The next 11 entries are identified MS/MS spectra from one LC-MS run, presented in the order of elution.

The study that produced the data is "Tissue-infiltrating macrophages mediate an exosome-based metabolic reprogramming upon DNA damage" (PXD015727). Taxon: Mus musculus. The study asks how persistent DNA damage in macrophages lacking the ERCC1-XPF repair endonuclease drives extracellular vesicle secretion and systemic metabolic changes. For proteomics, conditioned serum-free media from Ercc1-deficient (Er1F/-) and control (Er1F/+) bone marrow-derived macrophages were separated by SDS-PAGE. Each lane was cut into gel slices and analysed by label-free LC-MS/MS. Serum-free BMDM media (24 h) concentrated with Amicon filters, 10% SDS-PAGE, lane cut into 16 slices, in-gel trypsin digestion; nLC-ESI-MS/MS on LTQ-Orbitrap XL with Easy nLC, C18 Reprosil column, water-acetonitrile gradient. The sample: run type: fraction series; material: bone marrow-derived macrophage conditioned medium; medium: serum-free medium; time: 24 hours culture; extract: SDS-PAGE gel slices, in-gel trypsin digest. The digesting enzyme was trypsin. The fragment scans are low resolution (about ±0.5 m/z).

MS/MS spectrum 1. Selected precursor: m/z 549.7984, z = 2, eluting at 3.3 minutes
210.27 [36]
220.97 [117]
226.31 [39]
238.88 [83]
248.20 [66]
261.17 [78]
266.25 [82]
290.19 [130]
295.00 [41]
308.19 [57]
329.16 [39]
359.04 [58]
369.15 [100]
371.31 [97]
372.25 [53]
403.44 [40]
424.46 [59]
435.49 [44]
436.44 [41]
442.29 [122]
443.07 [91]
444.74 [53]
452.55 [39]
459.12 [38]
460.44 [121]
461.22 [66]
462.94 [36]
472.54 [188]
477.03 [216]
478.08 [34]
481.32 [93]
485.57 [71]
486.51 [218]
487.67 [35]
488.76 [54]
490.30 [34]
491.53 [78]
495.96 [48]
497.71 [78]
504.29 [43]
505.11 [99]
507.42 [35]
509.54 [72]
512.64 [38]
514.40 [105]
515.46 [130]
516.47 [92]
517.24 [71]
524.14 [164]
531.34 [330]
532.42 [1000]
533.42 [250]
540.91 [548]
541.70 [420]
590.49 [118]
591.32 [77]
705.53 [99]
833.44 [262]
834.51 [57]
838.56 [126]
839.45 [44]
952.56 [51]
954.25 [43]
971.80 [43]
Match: HKKDISENK
Certainty: 99%
Other contenders: -
Mods: none; Error: -0.6 ppm; Explained intensity: 29%; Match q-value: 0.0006
Annotation: 248.20 is b2-H2O, 261.17 is y2, 266.25 is b2, 472.54 is y8-H2O(2+), 477.03 is b8(2+) or y4, 481.32 is y8(2+) or a4, 509.54 is b4, 540.91 is p-H2O(2+), 590.49 is y5, 705.53 is y6, 833.44 is y7, 834.51 is y7 M+1, 838.56 is b7, 839.45 is b7 M+1, 952.56 is b8

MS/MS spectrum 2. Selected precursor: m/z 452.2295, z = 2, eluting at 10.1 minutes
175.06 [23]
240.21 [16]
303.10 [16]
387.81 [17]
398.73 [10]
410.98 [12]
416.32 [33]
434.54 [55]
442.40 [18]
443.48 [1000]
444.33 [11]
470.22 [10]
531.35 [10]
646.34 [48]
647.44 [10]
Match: EKDDIQR
Certainty: 90%
Other contenders: -
Mods: none; Error: -1.5 ppm; Explained intensity: 87%
Annotation: 175.06 is y1, 416.32 is y3, 443.48 is p-H2O(2+), 470.22 is b4-H2O, 646.34 is y5, 647.44 is y5 M+1

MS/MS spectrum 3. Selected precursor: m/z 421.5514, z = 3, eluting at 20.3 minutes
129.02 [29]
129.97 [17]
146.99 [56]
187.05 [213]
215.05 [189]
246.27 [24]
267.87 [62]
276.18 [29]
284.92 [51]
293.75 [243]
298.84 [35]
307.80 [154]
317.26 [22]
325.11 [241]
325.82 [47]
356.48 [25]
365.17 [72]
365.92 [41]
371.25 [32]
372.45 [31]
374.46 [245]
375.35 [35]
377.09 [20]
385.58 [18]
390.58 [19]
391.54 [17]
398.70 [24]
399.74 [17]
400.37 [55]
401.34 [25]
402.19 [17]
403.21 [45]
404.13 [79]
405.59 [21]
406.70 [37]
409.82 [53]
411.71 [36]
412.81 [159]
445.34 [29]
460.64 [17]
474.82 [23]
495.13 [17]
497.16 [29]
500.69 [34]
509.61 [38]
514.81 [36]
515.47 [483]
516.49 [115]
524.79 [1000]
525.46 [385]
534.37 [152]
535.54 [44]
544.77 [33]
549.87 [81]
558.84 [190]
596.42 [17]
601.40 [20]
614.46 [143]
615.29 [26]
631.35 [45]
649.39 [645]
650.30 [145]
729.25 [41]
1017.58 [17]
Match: DVKTAVDC(cam)GAVK
Certainty: 99%
Other contenders: -
Mods: carbamidomethylation on C8; Error: -1.0 ppm; Explained intensity: 68%; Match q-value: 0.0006
Annotation: 187.05 is a2, 215.05 is b2, 246.27 is y2, 267.87 is y5(2+), 307.80 is b6(2+), 317.26 is y3, 325.11 is y6(2+) or b3-H2O, 374.46 is y4, 375.35 is y4 M+1, 445.34 is b8(2+), 509.61 is b10(2+), 515.47 is b5, 516.49 is b5 M+1, 524.79 is y10(2+), 534.37 is y5, 535.54 is y5 M+1, 549.87 is b11-H2O(2+), 558.84 is b11(2+), 614.46 is b6, 615.29 is b6 M+1, 649.39 is y6, 650.30 is y6 M+1, 1017.58 is b10

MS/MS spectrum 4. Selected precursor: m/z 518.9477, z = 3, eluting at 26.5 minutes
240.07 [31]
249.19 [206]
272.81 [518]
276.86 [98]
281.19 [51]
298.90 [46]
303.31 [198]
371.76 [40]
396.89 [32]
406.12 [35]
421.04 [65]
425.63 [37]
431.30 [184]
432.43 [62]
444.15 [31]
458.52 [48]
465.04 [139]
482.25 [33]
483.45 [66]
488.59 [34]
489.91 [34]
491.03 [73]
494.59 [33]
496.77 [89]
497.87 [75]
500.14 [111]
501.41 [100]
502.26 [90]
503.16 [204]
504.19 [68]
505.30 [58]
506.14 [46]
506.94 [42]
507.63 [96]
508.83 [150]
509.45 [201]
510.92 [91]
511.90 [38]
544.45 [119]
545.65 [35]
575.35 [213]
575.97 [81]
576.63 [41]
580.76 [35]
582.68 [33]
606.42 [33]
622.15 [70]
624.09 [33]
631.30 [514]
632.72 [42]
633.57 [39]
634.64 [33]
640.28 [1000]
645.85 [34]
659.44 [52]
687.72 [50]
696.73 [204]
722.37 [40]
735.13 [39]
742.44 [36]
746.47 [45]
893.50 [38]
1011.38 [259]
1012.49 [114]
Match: YLEKQFSDLKQR
Certainty: 99%
Other contenders: -
Mods: none; Error: +0.7 ppm; Explained intensity: 58%; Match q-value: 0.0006
Annotation: 249.19 is a2, 272.81 is y4(2+), 303.31 is y2, 406.12 is b3, 431.30 is y3, 432.43 is y3 M+1, 465.04 is y11(3+), 544.45 is y4, 545.65 is y4 M+1, 575.35 is y9(2+), 631.30 is y10-H2O(2+) or y10-NH3(2+), 640.28 is y10(2+), 659.44 is y5, 696.73 is y11(2+), 746.47 is y6, 893.50 is y7, 1011.38 is b8, 1012.49 is b8 M+1

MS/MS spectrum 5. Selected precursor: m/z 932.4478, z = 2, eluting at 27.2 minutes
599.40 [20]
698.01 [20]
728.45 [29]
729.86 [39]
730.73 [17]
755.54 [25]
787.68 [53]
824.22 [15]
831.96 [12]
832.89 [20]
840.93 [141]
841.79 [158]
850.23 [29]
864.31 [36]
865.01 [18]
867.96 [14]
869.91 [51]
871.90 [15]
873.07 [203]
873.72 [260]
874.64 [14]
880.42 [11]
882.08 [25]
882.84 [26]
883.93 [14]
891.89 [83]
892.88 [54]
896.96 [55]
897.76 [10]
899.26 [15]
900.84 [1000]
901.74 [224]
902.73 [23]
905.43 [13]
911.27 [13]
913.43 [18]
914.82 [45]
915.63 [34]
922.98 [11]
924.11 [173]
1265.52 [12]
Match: ISRLEEQLGRM(ox)ENGDT
Certainty: 90%
Other contenders: -
Mods: oxidation on M11; Error: +1.0 ppm; Explained intensity: 9%; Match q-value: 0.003
Annotation: 728.45 is b6, 729.86 is b12(2+), 873.07 is b15(2+)

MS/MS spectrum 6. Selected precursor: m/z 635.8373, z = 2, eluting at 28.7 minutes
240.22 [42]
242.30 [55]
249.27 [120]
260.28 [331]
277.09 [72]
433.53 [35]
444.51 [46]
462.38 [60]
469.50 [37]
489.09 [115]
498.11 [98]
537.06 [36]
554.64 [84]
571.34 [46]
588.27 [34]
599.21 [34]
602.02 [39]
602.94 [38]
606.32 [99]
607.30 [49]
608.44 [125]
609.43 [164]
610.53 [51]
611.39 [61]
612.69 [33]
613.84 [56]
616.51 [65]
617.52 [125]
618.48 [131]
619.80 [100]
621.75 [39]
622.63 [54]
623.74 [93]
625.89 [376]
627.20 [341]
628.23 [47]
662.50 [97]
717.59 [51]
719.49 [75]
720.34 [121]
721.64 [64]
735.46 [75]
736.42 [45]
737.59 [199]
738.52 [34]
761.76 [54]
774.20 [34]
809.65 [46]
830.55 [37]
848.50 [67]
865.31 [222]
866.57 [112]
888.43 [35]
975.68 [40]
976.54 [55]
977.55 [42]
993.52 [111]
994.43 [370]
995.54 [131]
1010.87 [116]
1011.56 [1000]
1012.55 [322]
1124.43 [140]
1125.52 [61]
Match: YLEKQFSDLK
Certainty: 99%
Other contenders: -
Mods: none; Error: -0.4 ppm; Explained intensity: 65%; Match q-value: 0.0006
Annotation: 242.30 is y2-H2O, 249.27 is a2, 260.28 is y2, 277.09 is b2, 433.53 is y7(2+), 462.38 is y4, 489.09 is y8-H2O(2+), 498.11 is y8(2+), 554.64 is y9(2+), 609.43 is y5, 610.53 is y5 M+1, 627.20 is p-H2O(2+), 662.50 is b5, 719.49 is y6-H2O, 720.34 is y6-NH3, 737.59 is y6, 738.52 is y6 M+1, 809.65 is b6, 848.50 is y7-NH3, 865.31 is y7, 976.54 is y8-H2O, 993.52 is b8-H2O, 994.43 is y8, 995.54 is y8 M+1, 1011.56 is b8, 1012.55 is b8 M+1, 1124.43 is b9, 1125.52 is b9 M+1

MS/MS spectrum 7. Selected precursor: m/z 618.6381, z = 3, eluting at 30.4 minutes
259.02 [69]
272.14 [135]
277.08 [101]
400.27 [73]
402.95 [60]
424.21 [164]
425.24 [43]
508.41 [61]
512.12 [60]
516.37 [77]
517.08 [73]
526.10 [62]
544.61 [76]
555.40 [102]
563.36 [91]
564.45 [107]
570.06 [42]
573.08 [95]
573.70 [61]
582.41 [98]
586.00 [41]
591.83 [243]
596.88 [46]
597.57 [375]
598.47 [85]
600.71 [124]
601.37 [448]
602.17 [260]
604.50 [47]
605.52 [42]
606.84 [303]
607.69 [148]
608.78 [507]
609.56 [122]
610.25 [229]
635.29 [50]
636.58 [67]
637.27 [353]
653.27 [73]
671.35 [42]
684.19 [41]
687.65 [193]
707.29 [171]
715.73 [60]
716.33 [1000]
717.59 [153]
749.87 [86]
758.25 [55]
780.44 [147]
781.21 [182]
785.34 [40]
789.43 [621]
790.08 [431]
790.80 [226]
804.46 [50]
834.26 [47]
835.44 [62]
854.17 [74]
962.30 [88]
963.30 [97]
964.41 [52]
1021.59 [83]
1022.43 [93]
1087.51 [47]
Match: M(ox)EFGTAGLRAPM(ox)GAGISR
Certainty: 99%
Other contenders: -
Mods: oxidation on M1 and oxidation on M12; Error: +0.0 ppm; Explained intensity: 41%; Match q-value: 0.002
Annotation: 259.02 is b2-H2O, 277.08 is b2, 424.21 is b3, 425.24 is b3 M+1, 516.37 is y10(2+), 573.08 is y11(2+), 582.41 is b5, 601.37 is y12(2+), 635.29 is b6-H2O, 637.27 is y13(2+), 653.27 is b6, 687.65 is y14(2+), 707.29 is y7, 716.33 is y15(2+), 780.44 is y16-H2O(2+), 789.43 is y16(2+), 804.46 is y8, 854.17 is y17(2+)

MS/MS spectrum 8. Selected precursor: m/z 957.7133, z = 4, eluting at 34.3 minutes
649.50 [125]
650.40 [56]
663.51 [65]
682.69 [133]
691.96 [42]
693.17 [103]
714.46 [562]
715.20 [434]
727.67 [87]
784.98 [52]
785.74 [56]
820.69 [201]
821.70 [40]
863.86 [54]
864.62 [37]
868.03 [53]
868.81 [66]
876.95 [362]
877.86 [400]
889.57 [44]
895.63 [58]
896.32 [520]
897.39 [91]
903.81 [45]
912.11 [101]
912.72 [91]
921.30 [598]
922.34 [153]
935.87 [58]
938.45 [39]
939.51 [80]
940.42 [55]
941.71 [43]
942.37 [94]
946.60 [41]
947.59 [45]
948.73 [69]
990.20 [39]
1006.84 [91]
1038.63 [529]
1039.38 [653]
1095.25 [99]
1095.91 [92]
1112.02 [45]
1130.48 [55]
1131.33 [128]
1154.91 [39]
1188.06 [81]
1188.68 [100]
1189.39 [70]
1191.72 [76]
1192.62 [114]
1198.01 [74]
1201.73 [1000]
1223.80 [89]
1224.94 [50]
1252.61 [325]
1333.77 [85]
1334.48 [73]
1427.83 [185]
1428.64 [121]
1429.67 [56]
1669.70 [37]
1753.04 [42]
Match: THQKPIIQSEYGADAIPGIHEDPPRM(ox)FSEEYQK
Certainty: 90%
Other contenders: -
Mods: oxidation on M26; Error: -0.5 ppm; Explained intensity: 30%; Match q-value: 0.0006
Annotation: 663.51 is b11(2+), 691.96 is b12(2+), 714.46 is y11(2+), 727.67 is b13(2+), 784.98 is b14(2+), 820.69 is b15(2+), 868.03 is b16-H2O(2+), 876.95 is b16(2+), 889.57 is y23(3+), 946.60 is b8, 990.20 is y16(2+), 1038.63 is y17(2+), 1095.25 is y18(2+), 1112.02 is y29(3+), 1130.48 is y19(2+), 1188.06 is y20(2+), 1223.80 is y21(2+), 1333.77 is y23(2+), 1427.83 is y11, 1428.64 is y11 M+1, 1753.04 is b16

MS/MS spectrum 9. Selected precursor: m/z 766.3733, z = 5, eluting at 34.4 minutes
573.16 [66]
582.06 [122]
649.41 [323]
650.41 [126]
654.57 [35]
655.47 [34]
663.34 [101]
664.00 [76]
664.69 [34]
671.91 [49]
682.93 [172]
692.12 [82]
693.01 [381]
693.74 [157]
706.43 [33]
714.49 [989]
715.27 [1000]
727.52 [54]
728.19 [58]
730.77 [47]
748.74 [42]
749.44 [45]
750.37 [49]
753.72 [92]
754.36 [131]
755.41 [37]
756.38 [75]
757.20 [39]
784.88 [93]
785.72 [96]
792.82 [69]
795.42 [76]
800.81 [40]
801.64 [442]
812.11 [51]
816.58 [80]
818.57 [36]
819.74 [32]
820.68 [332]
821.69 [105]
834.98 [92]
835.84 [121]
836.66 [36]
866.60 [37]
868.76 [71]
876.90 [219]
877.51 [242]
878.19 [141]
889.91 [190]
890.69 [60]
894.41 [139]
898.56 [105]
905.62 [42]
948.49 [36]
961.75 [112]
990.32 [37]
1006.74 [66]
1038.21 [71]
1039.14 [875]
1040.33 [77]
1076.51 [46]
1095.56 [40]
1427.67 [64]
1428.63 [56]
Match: THQKPIIQSEYGADAIPGIHEDPPRM(ox)FSEEYQK
Certainty: 90%
Other contenders: -
Mods: oxidation on M26; Error: +1.1 ppm; Explained intensity: 31%; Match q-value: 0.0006
Annotation: 582.06 is b10(2+), 663.34 is b11(2+), 692.12 is b12(2+), 693.01 is y17(3+), 714.49 is y11(2+), 727.52 is b13(2+), 754.36 is y19(3+), 784.88 is b14(2+), 818.57 is b7, 820.68 is b15(2+), 876.90 is b16(2+), 961.75 is y25(3+) or y15(2+), 1427.67 is y11, 1428.63 is y11 M+1

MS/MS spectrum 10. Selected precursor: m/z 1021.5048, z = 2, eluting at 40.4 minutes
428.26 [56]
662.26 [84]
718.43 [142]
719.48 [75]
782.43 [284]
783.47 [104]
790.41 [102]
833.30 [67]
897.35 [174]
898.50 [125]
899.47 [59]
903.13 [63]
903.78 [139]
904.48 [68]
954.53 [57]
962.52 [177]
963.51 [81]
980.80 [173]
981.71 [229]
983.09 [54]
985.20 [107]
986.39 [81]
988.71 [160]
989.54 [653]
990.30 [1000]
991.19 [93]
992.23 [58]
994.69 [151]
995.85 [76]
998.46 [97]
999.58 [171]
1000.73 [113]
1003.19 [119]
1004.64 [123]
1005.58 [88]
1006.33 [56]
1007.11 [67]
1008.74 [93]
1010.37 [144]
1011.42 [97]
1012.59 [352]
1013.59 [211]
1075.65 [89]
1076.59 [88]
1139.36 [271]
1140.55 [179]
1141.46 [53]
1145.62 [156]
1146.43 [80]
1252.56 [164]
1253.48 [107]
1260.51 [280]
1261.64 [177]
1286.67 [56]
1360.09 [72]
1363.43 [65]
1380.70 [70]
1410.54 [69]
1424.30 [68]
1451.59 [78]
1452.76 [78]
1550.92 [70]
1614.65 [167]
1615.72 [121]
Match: IKADYAQLLEDM(ox)QNAFR
Certainty: 90%
Other contenders: -
Mods: oxidation on M12; Error: +0.6 ppm; Explained intensity: 40%; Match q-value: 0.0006
Annotation: 428.26 is b4, 662.26 is b6, 782.43 is y6, 783.47 is y6 M+1, 790.41 is b7, 897.35 is y7, 898.50 is y7 M+1, 998.46 is b9-H2O, 999.58 is b9-NH3, 1000.73 is b9-NH3 M+1, 1012.59 is p-H2O(2+), 1139.36 is y9, 1140.55 is y9 M+1, 1145.62 is b10, 1146.43 is b10 M+1, 1252.56 is y10, 1253.48 is y10 M+1, 1260.51 is b11, 1261.64 is b11 M+1, 1380.70 is y11, 1451.59 is y12, 1452.76 is y12 M+1, 1614.65 is y13, 1615.72 is y13 M+1

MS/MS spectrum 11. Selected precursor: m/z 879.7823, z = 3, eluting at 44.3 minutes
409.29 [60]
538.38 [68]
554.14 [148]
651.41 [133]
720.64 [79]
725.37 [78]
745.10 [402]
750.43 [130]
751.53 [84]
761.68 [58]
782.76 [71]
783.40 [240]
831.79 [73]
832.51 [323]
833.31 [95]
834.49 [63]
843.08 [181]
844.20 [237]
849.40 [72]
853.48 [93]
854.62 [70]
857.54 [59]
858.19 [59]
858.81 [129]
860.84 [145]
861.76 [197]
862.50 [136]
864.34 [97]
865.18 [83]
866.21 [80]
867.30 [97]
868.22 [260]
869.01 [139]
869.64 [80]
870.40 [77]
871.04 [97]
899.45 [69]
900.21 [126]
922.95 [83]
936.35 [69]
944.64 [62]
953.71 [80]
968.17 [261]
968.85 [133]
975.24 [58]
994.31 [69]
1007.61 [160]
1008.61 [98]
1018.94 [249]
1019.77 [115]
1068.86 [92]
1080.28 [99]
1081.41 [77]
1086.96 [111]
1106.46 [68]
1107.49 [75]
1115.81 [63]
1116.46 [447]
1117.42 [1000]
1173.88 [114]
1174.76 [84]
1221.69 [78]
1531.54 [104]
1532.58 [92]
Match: GSFNPVTHIYTAQDVKEVIEYAR
Certainty: 99%
Other contenders: -
Mods: none; Error: +0.6 ppm; Explained intensity: 37%; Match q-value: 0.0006
Annotation: 409.29 is y3, 538.38 is y4, 651.41 is y5, 745.10 is y19(3+), 750.43 is y6, 761.68 is y13(2+), 782.76 is y20(3+), 831.79 is y21(3+), 843.08 is y14(2+), 860.84 is y22(3+), 862.50 is y7-NH3, 871.04 is b16-H2O(2+), 899.45 is y15(2+), 944.64 is b17(2+), 968.17 is y16(2+), 994.31 is b18(2+), 1007.61 is y8, 1008.61 is y8 M+1, 1018.94 is y17(2+), 1116.46 is y19(2+) or b10, 1173.88 is y20(2+), 1221.69 is y10